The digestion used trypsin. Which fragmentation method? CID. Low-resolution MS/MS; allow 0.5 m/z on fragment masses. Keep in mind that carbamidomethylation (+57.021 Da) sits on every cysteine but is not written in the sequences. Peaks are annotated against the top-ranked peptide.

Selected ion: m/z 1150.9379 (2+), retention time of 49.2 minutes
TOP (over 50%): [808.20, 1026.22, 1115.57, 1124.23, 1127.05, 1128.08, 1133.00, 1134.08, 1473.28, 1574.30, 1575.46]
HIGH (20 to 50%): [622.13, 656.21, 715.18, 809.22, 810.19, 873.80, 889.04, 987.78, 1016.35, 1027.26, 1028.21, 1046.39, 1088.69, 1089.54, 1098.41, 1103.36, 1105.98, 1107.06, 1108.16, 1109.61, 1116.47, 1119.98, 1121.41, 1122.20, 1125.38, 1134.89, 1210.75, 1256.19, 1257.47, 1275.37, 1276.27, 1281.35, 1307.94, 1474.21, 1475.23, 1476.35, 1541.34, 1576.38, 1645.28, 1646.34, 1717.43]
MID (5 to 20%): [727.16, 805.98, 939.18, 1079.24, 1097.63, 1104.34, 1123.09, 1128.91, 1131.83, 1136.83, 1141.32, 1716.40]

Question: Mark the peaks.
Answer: 622.13 [y5+]; 808.20 [y6+]; 939.18 [y7+]; 1026.22 [y8+]; 1141.32 [y9+]; 1256.19 [y10+]; 1473.28 [y12+]; 1574.30 [y13+]; 1645.28 [y14+]; 1716.40 [y15+]; 656.21 [b7+]; 727.16 [b8+]; 1275.37 [b13+]; 809.22 [y6+ isotope]; 1027.26 [y8+ isotope]; 1474.21 [y12+ isotope]; 1646.34 [y14+ isotope]; 1717.43 [y15+ isotope]

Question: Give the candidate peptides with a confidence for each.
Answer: {"MPVAGEAATGCDDSMWCGDDR": "confident"}

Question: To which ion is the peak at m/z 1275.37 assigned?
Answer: The peak at m/z 1275.37 comes from b13+, that is, the first 13 residues (MPVAGEAATGCDD), charge 1+.

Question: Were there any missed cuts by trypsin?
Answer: Zero missed sites.